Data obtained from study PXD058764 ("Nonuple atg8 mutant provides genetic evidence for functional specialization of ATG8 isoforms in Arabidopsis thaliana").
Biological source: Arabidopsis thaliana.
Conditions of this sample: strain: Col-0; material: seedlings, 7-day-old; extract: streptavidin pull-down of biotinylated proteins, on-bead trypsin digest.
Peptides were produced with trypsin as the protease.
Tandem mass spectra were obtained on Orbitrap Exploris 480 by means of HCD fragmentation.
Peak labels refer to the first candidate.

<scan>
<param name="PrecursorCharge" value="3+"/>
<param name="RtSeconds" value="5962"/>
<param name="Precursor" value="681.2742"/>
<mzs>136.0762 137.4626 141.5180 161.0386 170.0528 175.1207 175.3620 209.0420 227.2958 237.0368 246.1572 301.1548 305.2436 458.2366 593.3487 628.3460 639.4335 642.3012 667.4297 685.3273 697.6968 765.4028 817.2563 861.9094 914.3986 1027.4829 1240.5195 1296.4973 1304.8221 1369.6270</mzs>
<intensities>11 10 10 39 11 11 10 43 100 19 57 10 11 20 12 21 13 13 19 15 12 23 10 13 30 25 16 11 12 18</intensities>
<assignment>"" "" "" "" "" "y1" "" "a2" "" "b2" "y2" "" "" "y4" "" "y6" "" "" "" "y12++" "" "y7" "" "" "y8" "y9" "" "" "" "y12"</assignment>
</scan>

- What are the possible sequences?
  SC(mmts)C(mmts)TSVNEVIC(mmts)HGIPDAR
Confidence in the match: 99%
Other candidates: -

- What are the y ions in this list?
  y1, y2, y4, y6, y7, y8, y9 and y12.